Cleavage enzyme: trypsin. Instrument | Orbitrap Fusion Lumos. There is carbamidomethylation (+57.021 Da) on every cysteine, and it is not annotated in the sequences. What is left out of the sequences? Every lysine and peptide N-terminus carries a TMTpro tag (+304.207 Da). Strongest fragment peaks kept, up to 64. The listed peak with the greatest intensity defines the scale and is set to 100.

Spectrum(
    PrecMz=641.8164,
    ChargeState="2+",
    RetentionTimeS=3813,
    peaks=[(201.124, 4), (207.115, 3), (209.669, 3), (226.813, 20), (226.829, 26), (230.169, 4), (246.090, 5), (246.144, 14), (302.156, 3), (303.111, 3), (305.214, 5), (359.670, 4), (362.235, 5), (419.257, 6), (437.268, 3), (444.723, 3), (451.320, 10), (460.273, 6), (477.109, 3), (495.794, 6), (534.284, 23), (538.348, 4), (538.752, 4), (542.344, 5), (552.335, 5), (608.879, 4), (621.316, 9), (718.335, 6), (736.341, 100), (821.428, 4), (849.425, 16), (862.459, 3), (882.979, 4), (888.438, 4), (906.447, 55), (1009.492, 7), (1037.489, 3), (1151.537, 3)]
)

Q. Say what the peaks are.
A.
mz,ion
246.14,y3 +GGI
362.24,b1 +G
419.26,b2 +G
534.28,b3 +N(+0.98)
621.32,b4 +S
736.34,b5 +D
849.43,b6 +I
906.45,b7 +G
1037.49,b8 +M
1151.54,b10 +GG
718.34,b5-H2O
888.44,b7-H2O
821.43,a6
1009.49,a8
246.09,int(GMG)
303.11,int(GMGG)
305.21,intact tag

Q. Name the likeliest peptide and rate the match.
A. GGN(+0.98)SDIGMGGI, probability 99%

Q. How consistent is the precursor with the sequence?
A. The m/z should be 641.8171 in theory, so the error is -1.0 ppm.

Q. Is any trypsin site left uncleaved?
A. None present.